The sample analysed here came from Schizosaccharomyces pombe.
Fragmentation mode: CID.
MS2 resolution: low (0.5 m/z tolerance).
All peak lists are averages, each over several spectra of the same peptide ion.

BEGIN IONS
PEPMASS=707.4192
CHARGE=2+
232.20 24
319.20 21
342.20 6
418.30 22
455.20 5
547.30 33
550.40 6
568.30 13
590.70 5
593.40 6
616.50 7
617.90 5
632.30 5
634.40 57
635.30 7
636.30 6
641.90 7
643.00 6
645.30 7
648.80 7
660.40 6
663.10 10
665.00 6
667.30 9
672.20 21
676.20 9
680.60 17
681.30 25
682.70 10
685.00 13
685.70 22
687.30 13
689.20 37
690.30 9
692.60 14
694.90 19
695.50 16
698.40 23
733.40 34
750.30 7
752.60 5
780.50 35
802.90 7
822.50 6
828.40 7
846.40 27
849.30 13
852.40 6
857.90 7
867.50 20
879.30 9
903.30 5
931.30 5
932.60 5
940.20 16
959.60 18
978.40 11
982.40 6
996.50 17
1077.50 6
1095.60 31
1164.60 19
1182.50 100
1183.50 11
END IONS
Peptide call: LDLLLLVSEVSGR (confident, 99%)
Molecular formula: C63H112N16O20
Theoretical neutral mass: 1412.8239 Da
Share of listed intensity explained: 60%
Protein match: Nucleoporin nup82 (nup82, Q9P382)
Position in protein: 386-398
Organism: Schizosaccharomyces pombe
Residues the ladder does not order: L1-D2, G12-R13
Ions assigned: 232.20 [y_2] | 319.20 [y_3] | 342.20 [b_3] | 418.30 [y_4] | 455.20 [b_4] | 547.30 [y_5] | 550.40 [b_5-H2O] | 568.30 [b_5] | 593.40 [y_11²⁺] | 634.40 [y_6] | 635.30 [y_6 isotope] | 641.90 [y_12-H2O²⁺] | 681.30 [b_6] | 698.40 [parent-H2O²⁺] | 733.40 [y_7] | 752.60 [a_7] | 780.50 [b_7] | 828.40 [y_8-H2O] | 846.40 [y_8] | 867.50 [b_8] | 959.60 [y_9] | 996.50 [b_9] | 1095.60 [b_10] | 1164.60 [b_11-H2O] | 1182.50 [b_11] | 1183.50 [b_11 isotope]